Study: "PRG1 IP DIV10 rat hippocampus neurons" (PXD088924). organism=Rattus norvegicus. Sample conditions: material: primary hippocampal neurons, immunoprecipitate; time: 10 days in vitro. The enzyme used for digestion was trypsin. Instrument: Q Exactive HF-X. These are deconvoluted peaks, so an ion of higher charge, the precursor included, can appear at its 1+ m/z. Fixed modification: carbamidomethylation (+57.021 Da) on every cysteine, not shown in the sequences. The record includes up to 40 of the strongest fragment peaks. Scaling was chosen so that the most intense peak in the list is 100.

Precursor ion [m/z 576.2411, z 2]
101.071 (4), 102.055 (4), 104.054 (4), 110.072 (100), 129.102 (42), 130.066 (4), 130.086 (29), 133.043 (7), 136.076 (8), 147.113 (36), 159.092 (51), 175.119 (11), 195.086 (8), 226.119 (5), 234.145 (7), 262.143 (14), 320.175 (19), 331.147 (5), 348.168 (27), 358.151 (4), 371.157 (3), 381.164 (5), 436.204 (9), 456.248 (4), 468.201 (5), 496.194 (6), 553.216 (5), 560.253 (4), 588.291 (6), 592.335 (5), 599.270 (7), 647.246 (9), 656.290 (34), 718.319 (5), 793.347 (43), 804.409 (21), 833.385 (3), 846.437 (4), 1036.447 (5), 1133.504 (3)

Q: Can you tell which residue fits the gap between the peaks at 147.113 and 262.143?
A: gap=115.030; residue=aspartate (D); residue mass=115.027

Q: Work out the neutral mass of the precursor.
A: With 1.00728 as the proton mass, (m/z − 1.00728) × 2 = 1150.468 Da.

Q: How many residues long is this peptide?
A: The peptide has 10 residues.

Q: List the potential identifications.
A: DGWHGYSSDK
Posterior probability: 99%

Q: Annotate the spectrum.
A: 147.113 y(1); 262.143 y(2); 436.204 y(4); 599.270 y(5); 656.290 y(6); 793.347 y(7); 1036.447 y(9); 496.194 b(4); 553.216 b(5); 129.102 y(1)-H2O; 130.086 y(1)-NH3; 468.201 a(4); 195.086 internal HG; 358.151 internal HGY; 381.164 internal GWH; 110.072 imm(H); 136.076 imm(Y); 159.092 imm(W)

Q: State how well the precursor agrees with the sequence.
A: Theoretical m/z = 576.2413, thus error = -0.3 ppm.

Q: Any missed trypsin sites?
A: No missed sites.